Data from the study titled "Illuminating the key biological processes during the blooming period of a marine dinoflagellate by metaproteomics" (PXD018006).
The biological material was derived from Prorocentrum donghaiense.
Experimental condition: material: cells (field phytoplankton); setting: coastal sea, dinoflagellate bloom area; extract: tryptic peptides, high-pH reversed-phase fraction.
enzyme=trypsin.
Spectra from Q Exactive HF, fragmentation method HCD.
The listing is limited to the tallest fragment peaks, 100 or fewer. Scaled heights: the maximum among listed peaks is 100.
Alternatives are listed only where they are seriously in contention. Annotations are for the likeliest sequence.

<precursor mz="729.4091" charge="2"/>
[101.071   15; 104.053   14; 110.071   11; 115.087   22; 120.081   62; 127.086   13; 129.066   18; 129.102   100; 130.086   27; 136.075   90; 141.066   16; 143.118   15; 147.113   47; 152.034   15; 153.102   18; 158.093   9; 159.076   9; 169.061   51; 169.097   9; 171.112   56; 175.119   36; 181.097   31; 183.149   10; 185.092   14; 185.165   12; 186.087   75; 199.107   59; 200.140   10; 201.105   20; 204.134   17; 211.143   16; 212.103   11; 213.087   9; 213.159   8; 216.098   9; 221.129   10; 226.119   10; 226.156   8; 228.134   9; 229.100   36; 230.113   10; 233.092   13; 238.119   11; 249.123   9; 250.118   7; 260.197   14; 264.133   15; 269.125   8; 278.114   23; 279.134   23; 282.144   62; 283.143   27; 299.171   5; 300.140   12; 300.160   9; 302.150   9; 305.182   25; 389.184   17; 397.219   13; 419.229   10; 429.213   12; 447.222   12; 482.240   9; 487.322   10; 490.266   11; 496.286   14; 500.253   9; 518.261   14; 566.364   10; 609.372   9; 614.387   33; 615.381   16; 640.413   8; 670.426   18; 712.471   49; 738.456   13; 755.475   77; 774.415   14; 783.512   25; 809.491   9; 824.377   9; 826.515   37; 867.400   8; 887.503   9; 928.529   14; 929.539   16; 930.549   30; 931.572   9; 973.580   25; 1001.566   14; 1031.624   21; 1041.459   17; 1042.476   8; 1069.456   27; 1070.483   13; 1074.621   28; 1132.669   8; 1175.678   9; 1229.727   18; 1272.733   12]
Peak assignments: immonium Q (101.071), immonium F (120.081), y1-H2O (129.102), y1-NH3 (130.086), y1 (147.113), a2 (158.093), b2-NH3 (169.061), b2 (186.087), y2 (260.197), b3 (283.143), PK(carb)Q internal (397.219), PTTF internal (447.222), y4 (487.322), PK(carb)QV internal (496.286), PTTFA internal (518.261), PK(carb)QVI internal (609.372), y6-NH3 (738.456), y6 (755.475), y7-NH3 (809.491), y7 (826.515), y8 (973.580), y9 (1074.621), y10 (1175.678), y11 (1272.733)
Proposed sequence: GQPTTFAPK(carb)QVIK
Reliability: high, 90%
Modifications: carbamylation on K9
Calculated monoisotopic mass: 1456.8038 Da
Intensity explained: 35%
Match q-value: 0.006
From protein: peptidylprolyl isomerase (PCOR1329_LOCUS9014, A0ABN9QC36)
Location: 84-96
Precursor neutral mass: 1456.804 Da
Residues whose order the peaks leave open: G1-Q2, P8-K9, Q10-V11